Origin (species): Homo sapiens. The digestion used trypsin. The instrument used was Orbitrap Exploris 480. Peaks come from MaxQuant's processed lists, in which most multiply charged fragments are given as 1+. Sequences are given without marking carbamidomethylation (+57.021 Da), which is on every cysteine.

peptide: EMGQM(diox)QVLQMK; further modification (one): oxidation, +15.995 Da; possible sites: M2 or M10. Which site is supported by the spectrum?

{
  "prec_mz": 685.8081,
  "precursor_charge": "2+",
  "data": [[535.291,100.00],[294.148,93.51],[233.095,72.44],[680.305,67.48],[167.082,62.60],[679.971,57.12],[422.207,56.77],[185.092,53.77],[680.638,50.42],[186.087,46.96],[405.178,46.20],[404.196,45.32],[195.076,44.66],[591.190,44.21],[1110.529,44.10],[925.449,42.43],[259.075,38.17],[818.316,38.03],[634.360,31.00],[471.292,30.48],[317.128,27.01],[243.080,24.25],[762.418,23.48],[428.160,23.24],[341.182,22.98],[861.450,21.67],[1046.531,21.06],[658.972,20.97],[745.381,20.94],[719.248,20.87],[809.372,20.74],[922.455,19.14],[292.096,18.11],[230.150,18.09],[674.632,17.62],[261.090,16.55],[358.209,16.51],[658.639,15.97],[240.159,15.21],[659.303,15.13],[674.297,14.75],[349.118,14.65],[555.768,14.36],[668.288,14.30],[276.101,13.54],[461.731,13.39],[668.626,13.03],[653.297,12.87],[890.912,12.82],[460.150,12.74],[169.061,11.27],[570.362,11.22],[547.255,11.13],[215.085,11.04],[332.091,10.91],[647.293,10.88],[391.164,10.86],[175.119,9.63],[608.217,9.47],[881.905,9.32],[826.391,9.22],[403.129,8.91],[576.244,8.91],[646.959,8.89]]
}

Looking at y2 at 294.148, y3 at 422.207 and y4 at 535.291, the match is with M10, not with M2. Site = M10; peptide = EMGQM(diox)QVLQM(ox)K.

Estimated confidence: 0.90
Fragment matches:
y2	294.148
y3	422.207
y4	535.291
y5	634.360
y6	762.418
y7	925.449
y9	1110.529
y9(2+)	555.768
b2	261.090
y2-CH4SO	230.150
y3-CH4SO	358.209
y3-H2O	404.196
y3-NH3	405.178
y4-CH4SO	471.292
y5-CH4SO	570.362
y7-CH4SO	861.450
y9-CH4SO	1046.531
y9-NH3(2+)	547.255
b2-H2O	243.080
b4-H2O	428.160
b5-H2O	591.190
b6-H2O	719.248
b7-H2O	818.316
a2	233.095
internal-GQ	186.087
internal-QM(ox)	276.101
internal-QM(diox)	292.096
internal-MGQ	317.128
internal-GQM(diox)	349.118
internal-M(diox)QV	391.164